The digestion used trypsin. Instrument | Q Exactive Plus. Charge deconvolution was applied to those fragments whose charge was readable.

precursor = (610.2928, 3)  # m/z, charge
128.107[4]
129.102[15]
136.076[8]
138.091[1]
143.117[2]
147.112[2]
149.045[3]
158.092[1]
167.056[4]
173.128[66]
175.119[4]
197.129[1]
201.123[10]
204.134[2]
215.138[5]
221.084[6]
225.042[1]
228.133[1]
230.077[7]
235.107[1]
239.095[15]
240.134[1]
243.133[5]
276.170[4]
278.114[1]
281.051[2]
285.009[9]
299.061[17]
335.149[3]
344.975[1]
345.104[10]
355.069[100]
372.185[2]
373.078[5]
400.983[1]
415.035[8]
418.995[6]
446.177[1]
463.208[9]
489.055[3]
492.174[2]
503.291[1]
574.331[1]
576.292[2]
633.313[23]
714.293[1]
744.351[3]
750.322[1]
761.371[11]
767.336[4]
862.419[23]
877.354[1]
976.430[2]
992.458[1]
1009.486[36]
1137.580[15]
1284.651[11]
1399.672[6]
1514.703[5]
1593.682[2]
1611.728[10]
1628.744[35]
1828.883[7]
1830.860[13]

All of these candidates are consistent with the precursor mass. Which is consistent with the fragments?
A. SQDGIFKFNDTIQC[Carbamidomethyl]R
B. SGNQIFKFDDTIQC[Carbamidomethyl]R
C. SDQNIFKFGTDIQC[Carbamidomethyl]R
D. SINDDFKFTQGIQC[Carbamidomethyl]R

Candidate D.

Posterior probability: 99%
Assigned peaks: 173.128 = a2, 1009.486 = y8, 1628.744 = y13, 633.313 = y5, 862.419 = y7, 1137.580 = y9, 1284.651 = y10, 761.371 = y6, 1611.728 = y13-17, 201.123 = b2, 345.104 = internal-NDD, 463.208 = y3, 230.077 = internal-ND, 1399.672 = y11, 1514.703 = y12, 175.119 = y1, 276.170 = internal-FK, 335.149 = y2, 744.351 = y6-17, 492.174 = internal-NDDF, 576.292 = y4, 158.092 = y1-17, 992.458 = y8-17, 446.177 = y3-17, 228.133 = internal-IN